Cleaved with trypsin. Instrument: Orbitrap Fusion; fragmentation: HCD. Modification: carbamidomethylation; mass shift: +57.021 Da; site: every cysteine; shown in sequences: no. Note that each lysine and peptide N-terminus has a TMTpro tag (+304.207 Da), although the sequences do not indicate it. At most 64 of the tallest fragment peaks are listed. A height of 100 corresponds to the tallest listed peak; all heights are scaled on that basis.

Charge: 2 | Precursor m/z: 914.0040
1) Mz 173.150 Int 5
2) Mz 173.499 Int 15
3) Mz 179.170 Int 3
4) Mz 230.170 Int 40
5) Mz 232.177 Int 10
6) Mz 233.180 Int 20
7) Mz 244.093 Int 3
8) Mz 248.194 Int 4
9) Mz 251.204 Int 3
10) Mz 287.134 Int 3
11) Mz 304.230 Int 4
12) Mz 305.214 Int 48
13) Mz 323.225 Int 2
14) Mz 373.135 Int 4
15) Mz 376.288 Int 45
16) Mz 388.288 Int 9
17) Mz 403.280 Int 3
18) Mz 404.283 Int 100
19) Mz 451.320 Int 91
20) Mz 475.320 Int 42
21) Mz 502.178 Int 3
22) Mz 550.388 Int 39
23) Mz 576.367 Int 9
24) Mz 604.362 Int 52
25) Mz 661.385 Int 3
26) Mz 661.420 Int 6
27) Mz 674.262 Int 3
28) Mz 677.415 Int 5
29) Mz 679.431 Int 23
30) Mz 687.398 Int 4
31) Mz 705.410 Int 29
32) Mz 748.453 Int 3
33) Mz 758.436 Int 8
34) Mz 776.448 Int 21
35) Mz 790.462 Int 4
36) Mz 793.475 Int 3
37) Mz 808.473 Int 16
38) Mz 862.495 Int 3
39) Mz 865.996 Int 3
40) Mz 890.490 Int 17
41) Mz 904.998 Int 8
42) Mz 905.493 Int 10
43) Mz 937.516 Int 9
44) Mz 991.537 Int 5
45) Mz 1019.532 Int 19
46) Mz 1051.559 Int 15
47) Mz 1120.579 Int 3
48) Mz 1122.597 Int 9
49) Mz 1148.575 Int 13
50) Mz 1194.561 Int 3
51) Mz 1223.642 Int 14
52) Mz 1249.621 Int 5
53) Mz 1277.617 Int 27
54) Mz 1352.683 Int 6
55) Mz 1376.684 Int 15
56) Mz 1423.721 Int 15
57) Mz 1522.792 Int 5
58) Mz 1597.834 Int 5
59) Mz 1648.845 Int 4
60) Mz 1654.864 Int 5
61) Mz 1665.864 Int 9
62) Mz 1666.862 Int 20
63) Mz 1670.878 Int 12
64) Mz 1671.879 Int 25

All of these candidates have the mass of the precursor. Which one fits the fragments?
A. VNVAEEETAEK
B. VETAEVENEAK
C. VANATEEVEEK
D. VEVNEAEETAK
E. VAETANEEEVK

VAETANEEEVK, candidate E. The b and y ions that match come to 4 for A, 6 for B, 10 for C, 4 for D and 20 for E.

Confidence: 99%
What each peak is:
244.09	internal NE
287.13	internal TAN
305.21	intact tag
373.14	internal NEE
376.29	a1
404.28	b1
451.32	y1
475.32	b2
502.18	internal NEEE
550.39	y2
576.37	a3
604.36	b3
661.42	y3-H2O
677.42	a4
679.43	y3
687.40	b4-H2O
705.41	b4
748.45	a5
758.44	b5-H2O
776.45	b5
790.46	y4-H2O
808.47	y4
862.50	a6
890.49	b6
905.00	precursor-H2O++
905.49	precursor-NH3++
937.52	y5
991.54	a7
1019.53	b7
1051.56	y6
1120.58	a8
1122.60	y7
1148.58	b8
1223.64	y8
1249.62	a9
1277.62	b9
1352.68	y9
1376.68	b10
1423.72	y10